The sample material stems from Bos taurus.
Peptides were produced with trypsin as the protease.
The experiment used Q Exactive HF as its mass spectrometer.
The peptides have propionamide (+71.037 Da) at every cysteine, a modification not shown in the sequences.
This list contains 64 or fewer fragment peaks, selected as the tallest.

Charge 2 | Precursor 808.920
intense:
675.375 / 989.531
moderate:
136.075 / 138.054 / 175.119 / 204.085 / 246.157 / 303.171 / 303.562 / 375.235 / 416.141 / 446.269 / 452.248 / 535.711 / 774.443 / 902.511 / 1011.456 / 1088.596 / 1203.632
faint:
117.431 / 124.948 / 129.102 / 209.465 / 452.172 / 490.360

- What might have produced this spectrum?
  1. IDGQDVSQVTQASLR (very likely, 90%)

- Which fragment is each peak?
  y(1) at 175.119, y(3) at 375.235, internal DGQD at 416.141, y(4) at 446.269, y(6) at 675.375, y(7) at 774.443, y(8) at 902.511, y(9) at 989.531, y(10) at 1088.596, y(11) at 1203.632

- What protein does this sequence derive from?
  ATP-binding cassette sub-family B member 6 (ABCB6, A5D7P7), residues 651 to 665.

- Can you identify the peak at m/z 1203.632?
  For m/z 1203.632, the assignment is y(11): the last 11 residues (DVSQVTQASLR), charge 1+.